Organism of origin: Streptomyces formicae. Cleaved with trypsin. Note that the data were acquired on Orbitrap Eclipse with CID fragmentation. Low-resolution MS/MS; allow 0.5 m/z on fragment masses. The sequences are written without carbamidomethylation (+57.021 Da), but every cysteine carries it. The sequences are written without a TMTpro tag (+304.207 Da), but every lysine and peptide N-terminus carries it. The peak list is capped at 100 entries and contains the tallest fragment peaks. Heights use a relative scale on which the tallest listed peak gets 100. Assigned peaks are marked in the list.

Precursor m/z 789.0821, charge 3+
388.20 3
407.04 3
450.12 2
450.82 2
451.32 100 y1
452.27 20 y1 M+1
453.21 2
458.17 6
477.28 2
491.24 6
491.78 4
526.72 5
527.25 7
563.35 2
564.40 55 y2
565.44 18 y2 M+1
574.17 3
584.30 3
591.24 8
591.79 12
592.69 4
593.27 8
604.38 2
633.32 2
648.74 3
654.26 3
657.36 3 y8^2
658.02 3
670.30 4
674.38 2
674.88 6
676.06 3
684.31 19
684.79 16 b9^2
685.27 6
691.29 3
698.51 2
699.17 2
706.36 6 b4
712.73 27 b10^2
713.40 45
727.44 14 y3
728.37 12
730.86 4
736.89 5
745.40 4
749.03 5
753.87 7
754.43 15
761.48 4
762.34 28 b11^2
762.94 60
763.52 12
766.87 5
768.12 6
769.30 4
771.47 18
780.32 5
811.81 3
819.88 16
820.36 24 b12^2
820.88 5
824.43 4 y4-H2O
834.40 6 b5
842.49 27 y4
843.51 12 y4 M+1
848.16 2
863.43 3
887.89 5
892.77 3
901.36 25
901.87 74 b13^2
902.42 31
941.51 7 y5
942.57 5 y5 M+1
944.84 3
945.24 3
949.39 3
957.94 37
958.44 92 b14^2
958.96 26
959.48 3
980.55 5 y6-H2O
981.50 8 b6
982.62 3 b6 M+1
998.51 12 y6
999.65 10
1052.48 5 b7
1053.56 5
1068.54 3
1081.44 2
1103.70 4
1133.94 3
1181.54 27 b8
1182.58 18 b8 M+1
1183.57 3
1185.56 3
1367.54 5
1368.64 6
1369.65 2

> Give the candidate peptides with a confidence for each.
SDAQQFAEWGVDYLK (very strong)

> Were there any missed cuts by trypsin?
None.

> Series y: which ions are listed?
y1, y2, y3, y4, y5, y6 and y8.

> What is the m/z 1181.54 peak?
m/z 1181.54 corresponds to b8, i.e. the first 8 residues (SDAQQFAE), charge 1+.

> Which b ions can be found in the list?
b4, b5, b6, b7, b8, b9, b10, b11, b12, b13 and b14.